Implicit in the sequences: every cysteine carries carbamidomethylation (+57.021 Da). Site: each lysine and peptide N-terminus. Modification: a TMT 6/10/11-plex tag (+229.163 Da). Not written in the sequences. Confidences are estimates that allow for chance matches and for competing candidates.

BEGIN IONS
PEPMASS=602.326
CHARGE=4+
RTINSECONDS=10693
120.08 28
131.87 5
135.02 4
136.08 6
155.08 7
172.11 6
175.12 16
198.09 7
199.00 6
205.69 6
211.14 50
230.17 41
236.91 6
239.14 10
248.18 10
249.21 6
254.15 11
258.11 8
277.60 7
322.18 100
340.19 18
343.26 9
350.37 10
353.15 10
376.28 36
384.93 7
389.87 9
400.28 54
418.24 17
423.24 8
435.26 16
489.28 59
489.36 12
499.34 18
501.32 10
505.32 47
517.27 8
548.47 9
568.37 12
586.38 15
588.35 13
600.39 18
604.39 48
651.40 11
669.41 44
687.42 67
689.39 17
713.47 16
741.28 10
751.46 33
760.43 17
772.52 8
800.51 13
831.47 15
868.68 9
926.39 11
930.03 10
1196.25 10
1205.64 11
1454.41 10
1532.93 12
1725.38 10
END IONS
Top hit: GLVSTLQSATEQMAATVAGSVR, probability 99%
Molecular formula: C98[13C]4H177N28[15N]O35S
Calculated mass: 2405.2787 Da
Explained intensity: 38%
Backbone bonds with an ion: 12 of 21
Taxon: Homo sapiens
Peak labels:
m/z 172.11: y3-H2O^2
m/z 175.12: y1
m/z 230.17: cleaved tag
m/z 400.28: b2
m/z 418.24: y4
m/z 489.28: y5
m/z 499.34: b3
m/z 568.37: b4-H2O
m/z 586.38: b4
m/z 588.35: y6
m/z 669.41: b5-H2O
m/z 687.42: b5
m/z 689.39: y7
m/z 760.43: y8
m/z 772.52: a6
m/z 800.51: b6
m/z 831.47: y9

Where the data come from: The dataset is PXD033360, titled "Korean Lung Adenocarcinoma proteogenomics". The analysed material came from Homo sapiens. Experimental condition: material: lung tissue; clinical group: never-smoker lung adenocarcinoma without EGFR or ALK alteration; extract: tryptic peptides, high-pH reversed-phase fraction, global proteome; fraction: 6. Enzyme used for proteolysis: trypsin. Spectra were recorded on Q Exactive using HCD fragmentation.